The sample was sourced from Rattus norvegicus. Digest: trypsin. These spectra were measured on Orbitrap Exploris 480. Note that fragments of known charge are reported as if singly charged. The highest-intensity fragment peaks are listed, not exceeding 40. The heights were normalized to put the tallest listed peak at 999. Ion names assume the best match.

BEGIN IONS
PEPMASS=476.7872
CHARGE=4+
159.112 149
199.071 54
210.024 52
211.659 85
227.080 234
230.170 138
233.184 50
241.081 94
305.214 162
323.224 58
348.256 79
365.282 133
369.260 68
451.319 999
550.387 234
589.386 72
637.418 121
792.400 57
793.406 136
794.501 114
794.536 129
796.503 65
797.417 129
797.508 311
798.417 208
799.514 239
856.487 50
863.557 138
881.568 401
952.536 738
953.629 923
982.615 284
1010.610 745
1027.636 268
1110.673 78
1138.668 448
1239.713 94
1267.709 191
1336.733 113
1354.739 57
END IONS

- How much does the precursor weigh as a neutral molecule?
  (m/z − 1.00728) × 4 = 1903.120 Da.

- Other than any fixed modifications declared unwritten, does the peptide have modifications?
  Yes, the peptide carries a TMTpro tag on the N-terminus, a TMTpro tag on K1 and a TMTpro tag on K9.

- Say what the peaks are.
  451.32 → y1
550.39 → y2
637.42 → y3
369.26 → b1++
794.54 → b2
881.57 → b3
1010.61 → b4
1138.67 → b5
1267.71 → b6
1354.74 → b7
863.56 → b3-H2O
1336.73 → b7-H2O
982.62 → a4
1110.67 → a5
1239.71 → a6
305.21 → cleaved tag

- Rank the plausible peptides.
  [+304.2071]-K[+304.2071]GSEQESVK[+304.2071]
Probability correct: 99%
Could also be: none in contention

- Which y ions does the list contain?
  y1, y2 and y3.

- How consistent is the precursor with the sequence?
  Using the theoretical m/z of 476.7872, one obtains an error of 0.0 ppm.

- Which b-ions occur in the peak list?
  b1, b2, b3, b4, b5, b6 and b7.